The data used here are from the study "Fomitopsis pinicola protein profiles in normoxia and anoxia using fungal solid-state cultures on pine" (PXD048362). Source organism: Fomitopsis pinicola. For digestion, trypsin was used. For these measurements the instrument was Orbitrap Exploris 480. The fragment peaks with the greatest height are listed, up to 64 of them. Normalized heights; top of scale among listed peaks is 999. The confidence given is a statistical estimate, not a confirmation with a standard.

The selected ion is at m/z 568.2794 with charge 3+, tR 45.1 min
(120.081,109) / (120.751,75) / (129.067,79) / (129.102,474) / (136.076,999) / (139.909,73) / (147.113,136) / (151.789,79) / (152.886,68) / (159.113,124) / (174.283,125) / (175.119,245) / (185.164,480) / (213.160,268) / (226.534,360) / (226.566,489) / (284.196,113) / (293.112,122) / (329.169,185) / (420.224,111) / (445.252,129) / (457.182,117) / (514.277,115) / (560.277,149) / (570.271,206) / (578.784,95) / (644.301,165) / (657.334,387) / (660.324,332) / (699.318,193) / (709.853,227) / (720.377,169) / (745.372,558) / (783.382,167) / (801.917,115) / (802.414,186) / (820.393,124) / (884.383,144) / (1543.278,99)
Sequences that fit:
* HFGDIEQGVATQC[Carbamidomethyl]LK - 99%
Modifications: carbamidomethylation on C13
Calculated monoisotopic mass: 1701.8145 Da
Precursor mass error: +1.1 ppm
Intensity explained: 27%
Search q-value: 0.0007
Source protein: Argonaute-like protein (FOMPIDRAFT_1058570, S8FRA0)
Ion assignments:
147.11: y1
420.22: y3
720.38: y6
709.85: y13(2+)
783.38: y14(2+)
457.18: b4
570.27: b5
699.32: b6
884.38: b8
129.10: y1-18
802.41: y7-17
120.08: immonium F